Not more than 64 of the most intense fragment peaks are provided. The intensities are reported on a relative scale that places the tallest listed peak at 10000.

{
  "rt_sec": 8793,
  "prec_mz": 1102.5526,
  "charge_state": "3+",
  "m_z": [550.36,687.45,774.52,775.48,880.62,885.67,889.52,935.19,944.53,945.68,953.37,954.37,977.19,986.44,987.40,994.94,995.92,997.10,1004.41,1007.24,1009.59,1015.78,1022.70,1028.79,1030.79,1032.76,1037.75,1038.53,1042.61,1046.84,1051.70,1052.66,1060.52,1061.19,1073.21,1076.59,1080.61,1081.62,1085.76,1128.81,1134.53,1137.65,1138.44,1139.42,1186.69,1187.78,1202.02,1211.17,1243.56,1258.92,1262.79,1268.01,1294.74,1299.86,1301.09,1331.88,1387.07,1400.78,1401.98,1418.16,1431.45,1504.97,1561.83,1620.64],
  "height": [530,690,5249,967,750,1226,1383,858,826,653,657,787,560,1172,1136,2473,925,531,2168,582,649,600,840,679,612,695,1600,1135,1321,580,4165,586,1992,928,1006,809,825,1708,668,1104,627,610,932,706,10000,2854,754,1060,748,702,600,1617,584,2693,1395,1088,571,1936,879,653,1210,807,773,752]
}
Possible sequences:
#1 DESLAQQLFDFHNMTGATLSPIDSYLLLR[Label:13C(6)15N(4)]	very high
Mods: a heavy SILAC label on R29; Chemical formula: C141[13C]6H227N33[15N]4O47S; Cleavages seen: 14 of 28; Protein: homocysteine desulfhydrase (NWMN_0351, A0A0H3KEB2); Measured neutral mass: 3304.636 Da; Order taken from the database: D1-L4, A5-Q6, D10-F11, H12-A17, P21-I22, Y25-L27, L28-R29
Fragment ions:
1186.69	y10
774.52	y6
1051.70	b19-18^2
1187.78	y10 M+1
1299.86	y11
994.94	b18-18^2
1060.52	b19^2
1400.78	y12
1081.62	y9-18
1268.01	y22^2
889.52	y7
1431.45	y25^2
1128.81	y20-18^2
1331.88	y23^2
1211.17	y21^2
775.48	y6 M+1
944.53	b17-18^2
1504.97	b27^2
687.45	y5
953.37	b17^2
1137.65	y20^2
1294.74	b11
550.36	y9^2

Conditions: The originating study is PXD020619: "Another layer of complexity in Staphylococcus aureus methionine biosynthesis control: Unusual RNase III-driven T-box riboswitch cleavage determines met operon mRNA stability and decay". Species of origin: Staphylococcus aureus subsp. aureus str. Newman. Proteins were proteolysed with trypsin. Fragmentation by CID. Low-resolution MS/MS; allow 0.5 m/z on fragment masses.